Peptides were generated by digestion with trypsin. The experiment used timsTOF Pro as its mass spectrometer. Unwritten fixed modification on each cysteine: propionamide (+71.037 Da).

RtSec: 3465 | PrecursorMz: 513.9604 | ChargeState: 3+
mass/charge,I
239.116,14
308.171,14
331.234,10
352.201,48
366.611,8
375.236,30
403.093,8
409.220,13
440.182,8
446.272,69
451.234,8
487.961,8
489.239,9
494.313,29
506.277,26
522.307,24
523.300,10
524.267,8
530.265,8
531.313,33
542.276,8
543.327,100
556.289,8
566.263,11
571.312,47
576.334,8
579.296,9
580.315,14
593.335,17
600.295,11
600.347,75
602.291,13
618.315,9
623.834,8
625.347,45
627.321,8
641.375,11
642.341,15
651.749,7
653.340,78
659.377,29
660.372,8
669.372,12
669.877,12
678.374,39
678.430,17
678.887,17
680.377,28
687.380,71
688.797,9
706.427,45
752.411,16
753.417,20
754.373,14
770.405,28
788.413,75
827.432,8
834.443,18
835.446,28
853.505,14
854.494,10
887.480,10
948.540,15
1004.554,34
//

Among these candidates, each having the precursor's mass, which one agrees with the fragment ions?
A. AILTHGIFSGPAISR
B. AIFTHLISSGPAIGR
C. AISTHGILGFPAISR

Choice A (AILTHGIFSGPAISR). Counting the matched b and y ions gives 12 for A, 1 for B and 5 for C.

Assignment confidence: 0.99
Fragment ions: 375.24 is y3, 446.27 is y4, 543.33 is y5, 600.35 is y6, 687.38 is y7, 834.44 is y8, 1004.55 is y10, 571.31 is y11^2, 678.37 is y13^2, 593.34 is b6, 706.43 is b7, 853.51 is b8, 669.37 is y7-H2O, 409.22 is y8-NH3^2, 678.43 is a7, 308.17 is int(HGI), 352.20 is int(LTH)